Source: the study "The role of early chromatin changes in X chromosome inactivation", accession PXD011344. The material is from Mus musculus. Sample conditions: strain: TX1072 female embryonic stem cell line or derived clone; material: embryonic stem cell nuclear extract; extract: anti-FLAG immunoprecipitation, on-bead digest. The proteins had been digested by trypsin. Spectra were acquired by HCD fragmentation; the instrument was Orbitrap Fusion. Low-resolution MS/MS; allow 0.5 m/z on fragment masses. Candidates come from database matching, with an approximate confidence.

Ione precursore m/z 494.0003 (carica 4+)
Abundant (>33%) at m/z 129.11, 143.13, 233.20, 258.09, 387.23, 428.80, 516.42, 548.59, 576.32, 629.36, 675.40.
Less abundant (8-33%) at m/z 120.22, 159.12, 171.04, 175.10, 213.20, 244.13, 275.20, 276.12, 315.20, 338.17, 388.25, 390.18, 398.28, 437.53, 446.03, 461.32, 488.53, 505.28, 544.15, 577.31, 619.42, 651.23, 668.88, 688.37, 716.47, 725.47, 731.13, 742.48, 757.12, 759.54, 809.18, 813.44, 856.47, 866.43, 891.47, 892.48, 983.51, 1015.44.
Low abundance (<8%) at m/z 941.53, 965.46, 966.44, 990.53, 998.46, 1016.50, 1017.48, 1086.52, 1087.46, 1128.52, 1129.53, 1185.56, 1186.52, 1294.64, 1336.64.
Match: VAWVSHDSTVCLVDADKK - near certain
Mods: none; Chemical formula: C86H137N23O28S; Precursor mass error: -0.2 ppm; Precursor neutral mass: 1971.972 Da; Order taken from the database: V1-A2, S5-D7, S8-T9
Ion assignments: 129.11 = y1-H2O | 143.13 = a2 | 159.12 = imm W | 171.04 = b2 | 275.20 = y2 | 338.17 = y6++ | 390.18 = y3 | 398.28 = b7++ | 461.32 = y4 | 576.32 = y5 | 577.31 = y5 iso1 | 675.40 = y6 | 757.12 = b14++ | 759.54 = y14++ | 809.18 = y15++ | 891.47 = y8 | 892.48 = y8 iso1 | 965.46 = b9-H2O | 983.51 = b9 | 990.53 = y9 | 1185.56 = b11 | 1186.52 = b11 iso1